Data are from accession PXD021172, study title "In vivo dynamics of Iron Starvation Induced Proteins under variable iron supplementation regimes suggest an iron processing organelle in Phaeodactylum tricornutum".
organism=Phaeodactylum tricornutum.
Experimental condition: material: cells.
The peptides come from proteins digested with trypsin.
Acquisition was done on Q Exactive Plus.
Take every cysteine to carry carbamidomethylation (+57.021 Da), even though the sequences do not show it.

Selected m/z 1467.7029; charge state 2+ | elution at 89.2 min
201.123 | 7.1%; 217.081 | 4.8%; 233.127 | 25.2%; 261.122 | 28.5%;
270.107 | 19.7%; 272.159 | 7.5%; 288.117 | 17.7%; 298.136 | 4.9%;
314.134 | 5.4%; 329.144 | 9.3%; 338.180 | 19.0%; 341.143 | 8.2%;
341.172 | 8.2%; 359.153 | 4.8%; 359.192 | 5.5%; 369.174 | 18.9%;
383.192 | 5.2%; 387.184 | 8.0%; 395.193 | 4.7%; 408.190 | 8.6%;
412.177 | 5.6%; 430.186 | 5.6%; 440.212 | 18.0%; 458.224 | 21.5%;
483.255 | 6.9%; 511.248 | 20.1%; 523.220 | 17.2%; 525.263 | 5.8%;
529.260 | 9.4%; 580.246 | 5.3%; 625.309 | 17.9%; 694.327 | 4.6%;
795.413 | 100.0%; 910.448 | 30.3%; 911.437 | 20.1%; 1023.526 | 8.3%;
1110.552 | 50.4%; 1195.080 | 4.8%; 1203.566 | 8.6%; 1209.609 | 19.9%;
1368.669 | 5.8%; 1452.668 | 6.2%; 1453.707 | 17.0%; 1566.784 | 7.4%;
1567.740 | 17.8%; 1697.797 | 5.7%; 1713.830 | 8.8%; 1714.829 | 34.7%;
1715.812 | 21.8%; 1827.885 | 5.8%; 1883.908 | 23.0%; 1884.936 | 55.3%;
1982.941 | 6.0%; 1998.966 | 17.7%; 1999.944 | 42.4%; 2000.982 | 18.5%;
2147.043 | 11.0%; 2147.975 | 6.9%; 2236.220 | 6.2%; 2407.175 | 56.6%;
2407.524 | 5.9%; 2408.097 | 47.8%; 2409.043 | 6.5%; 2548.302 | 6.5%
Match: ADTVAAPYFNGIFNN[Deamidated]EVSIDGLTWYR
Conf.: 90%
Also possible: none
Mods: deamidation on N15 | Elemental formula: C135H192N32O42 | Share of listed intensity explained: 61% | From protein: Chlorophyll a-b binding protein, chloroplastic (PTTT1_LOCUS50880, A0A8J9TFJ8) | Location: 32-57 | Protein's organism: Phaeodactylum tricornutum
Fragment matches:
- y6, 795.413
- y16, 1884.936
- y9, 1110.552
- y14, 1714.829
- y7, 910.448
- internal PY, 261.122
- internal PY-28, 233.127
- b5, 458.224
- b6-18, 511.248
- y10, 1209.609
- b3-18, 270.107
- y2, 338.180
- b4-18, 369.174
- b5-18, 440.212
- y4, 625.309
- y13, 1567.740
- b3, 288.117
- y17, 1998.966
- y12, 1453.707
- b6, 529.260
- internal PYF, 408.190
- y20^2+, 1203.566
- y8, 1023.526
- b4, 387.184
- internal TVA, 272.159
- internal TV, 201.123
- y15, 1827.885
- y14-17, 1697.797
- a4, 359.192
- internal DT, 217.081
- y20-17^2+, 1195.080